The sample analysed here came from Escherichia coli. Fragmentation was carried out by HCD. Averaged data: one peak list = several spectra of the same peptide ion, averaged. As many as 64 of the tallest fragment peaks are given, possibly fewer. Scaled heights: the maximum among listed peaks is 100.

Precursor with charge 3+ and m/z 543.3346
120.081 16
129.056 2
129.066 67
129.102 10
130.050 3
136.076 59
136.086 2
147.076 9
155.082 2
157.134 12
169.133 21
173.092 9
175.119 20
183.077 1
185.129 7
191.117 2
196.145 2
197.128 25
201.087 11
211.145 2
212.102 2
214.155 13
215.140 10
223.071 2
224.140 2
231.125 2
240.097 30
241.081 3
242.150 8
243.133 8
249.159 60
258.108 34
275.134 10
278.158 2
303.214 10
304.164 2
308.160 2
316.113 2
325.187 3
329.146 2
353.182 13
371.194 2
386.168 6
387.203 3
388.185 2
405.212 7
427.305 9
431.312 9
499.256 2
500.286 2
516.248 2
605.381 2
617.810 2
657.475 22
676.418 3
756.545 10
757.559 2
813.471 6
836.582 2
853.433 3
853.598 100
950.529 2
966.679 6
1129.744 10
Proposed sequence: GAEQIYIPVLIKKR
Posterior probability: 99%
Modified residues: none
Elemental formula: C76H130N20O19
Share of listed intensity explained: 71%
Cleavages seen: 11 of 13
Stretches of unproven order: G1-A2
Fragment annotation:
- y1 +R, 175.119
- y2 +K, 303.214
- y3 +K, 431.312
- y5 +LI, 657.475
- y6 +V, 756.545
- y7 +P, 853.598
- y7 2+, 427.305
- y8 +I, 966.679
- y9 +Y, 1129.744
- b2 +GA, 129.066
- b3 +E, 258.108
- b4 +Q, 386.168
- b5 +I, 499.256
- b3-H2O, 240.097
- internal PV-CO, 169.133
- internal AE-CO, 173.092
- internal AE-H2O, 183.077
- internal PV, 197.128
- internal AE, 201.087
- internal IP, 211.145
- internal QI-CO, 214.155
- internal QI, 242.150
- internal AEQ, 329.146
- internal EQI-H2O, 353.182
- internal EQI, 371.194
- internal QIY, 405.212
- imm(Y), 136.076
- y6 isotope, 757.559